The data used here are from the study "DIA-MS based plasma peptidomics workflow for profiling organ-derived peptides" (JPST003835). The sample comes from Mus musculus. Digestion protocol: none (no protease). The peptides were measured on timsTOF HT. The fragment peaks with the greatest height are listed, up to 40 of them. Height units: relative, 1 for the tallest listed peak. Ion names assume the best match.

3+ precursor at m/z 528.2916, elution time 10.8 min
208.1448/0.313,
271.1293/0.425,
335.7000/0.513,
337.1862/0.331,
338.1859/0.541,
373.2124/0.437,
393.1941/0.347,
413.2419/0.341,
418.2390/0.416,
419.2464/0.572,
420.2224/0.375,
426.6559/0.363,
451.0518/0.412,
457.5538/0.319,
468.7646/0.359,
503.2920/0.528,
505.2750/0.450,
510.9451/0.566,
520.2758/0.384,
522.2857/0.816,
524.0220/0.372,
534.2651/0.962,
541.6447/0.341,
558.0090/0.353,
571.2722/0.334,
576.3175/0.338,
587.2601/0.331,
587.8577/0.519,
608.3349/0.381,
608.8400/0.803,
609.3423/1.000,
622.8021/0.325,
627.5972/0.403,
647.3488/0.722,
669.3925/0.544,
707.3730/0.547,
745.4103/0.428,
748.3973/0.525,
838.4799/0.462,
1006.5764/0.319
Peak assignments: 534.2651 is y5, 647.3488 is y6 +I, 748.3973 is y7 +T, 608.3349 is y11++, 707.3730 is b6, 418.2390 is b7++ +K, 468.7646 is b8++ +T, 522.2857 is precursor-H2O+++
Putative peptide: [Gln->pyro-Glu]-QQKPLEKTISSRAN 0.90
Mods: cyclisation to pyroglutamate on the N-terminus; Monoisotopic mass: 1581.8475 Da; Explained intensity: 25%; Taxon: Mus musculus
Likely also present: APAPAPAPAPAPAKPKE (3+), giving 337.1862 is b4, 373.2124 is y3, 505.2750 is b6, 576.3175 is b7, 669.3925 is y6